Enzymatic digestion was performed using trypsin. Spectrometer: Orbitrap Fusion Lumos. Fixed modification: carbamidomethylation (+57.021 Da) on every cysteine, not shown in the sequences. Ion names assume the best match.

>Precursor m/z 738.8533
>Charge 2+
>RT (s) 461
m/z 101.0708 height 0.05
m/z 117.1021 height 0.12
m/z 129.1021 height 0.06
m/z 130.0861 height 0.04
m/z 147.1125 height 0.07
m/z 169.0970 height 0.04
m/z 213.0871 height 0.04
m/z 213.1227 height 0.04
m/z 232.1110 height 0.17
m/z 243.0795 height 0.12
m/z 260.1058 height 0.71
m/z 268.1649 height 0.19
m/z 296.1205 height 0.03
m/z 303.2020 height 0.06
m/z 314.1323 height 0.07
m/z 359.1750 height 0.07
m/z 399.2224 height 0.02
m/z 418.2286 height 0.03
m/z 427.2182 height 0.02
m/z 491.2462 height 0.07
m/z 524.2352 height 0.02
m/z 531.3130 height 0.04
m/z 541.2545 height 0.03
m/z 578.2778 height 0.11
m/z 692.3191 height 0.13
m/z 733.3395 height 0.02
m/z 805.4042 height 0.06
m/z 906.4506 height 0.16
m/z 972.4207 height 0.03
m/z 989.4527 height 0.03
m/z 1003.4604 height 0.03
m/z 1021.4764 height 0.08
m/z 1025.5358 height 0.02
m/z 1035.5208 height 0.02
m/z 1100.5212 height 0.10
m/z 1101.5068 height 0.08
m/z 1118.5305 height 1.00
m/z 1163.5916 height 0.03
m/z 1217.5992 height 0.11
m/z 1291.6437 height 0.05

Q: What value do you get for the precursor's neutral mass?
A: 1475.692 Da, obtained as 2 × (m/z − 1.00728).

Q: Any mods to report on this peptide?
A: No, nothing to report.

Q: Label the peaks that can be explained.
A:
101.0708,Imm-Q
129.1021,y1-H2O
130.0861,y1-NH3
147.1125,y1
213.0871,internal-PD
232.1110,a2
260.1058,b2
314.1323,internal-PDT
359.1750,b3
427.2182,internal-PDTL
491.2462,y4
578.2778,y5
692.3191,y6
805.4042,y7
906.4506,y8
1003.4604,y9-H2O
1021.4764,y9
1100.5212,y10-H2O
1101.5068,y10-NH3
1118.5305,y10
1217.5992,y11

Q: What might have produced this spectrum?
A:
#1 VCVPDTLNSSQEK, probability 99%

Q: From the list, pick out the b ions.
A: b2 and b3.

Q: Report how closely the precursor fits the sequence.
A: Computed m/z 738.8536, giving -0.4 ppm error.

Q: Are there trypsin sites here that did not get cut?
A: No, none.

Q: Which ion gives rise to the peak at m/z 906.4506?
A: The annotation at m/z 906.4506 is y8, which stands for the last 8 residues (TLNSSQEK), charge 1+.